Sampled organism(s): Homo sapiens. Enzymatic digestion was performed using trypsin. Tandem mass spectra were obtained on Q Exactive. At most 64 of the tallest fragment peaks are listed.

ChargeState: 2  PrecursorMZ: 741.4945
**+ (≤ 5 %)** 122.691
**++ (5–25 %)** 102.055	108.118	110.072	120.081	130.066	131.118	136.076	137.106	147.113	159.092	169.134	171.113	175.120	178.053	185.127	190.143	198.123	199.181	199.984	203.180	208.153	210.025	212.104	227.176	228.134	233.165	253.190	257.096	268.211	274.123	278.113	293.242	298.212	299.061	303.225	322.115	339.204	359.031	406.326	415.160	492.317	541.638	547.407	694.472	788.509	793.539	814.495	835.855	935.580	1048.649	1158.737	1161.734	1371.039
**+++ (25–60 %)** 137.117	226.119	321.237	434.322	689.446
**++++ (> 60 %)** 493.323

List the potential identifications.
K(+8)AIIIFVPVPQLK(+8) [near certain]

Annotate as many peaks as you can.
m/z 268.211: y(2)
m/z 493.323: y(4)
m/z 689.446: y(6)
m/z 788.509: y(7)
m/z 935.580: y(8)
m/z 1161.734: y(10)
m/z 208.153: b(2)
m/z 321.237: b(3)
m/z 434.322: b(4)
m/z 547.407: b(5)
m/z 694.472: b(6)
m/z 793.539: b(7)
m/z 137.117: y(1)-H2O
m/z 190.143: b(2)-H2O
m/z 303.225: b(3)-H2O
m/z 293.242: a(3)
m/z 406.326: a(4)
m/z 185.127: int AI
m/z 198.123: int PQ-CO
m/z 199.181: int II-CO
m/z 226.119: int PQ
m/z 227.176: int II
m/z 298.212: int AII
m/z 339.204: int PQL
m/z 120.081: immonium F

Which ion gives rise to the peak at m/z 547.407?
m/z 547.407, ion b(5), the first 5 residues (KAIII), charge 1+.

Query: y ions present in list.
y2, y4, y6, y7, y8 and y10.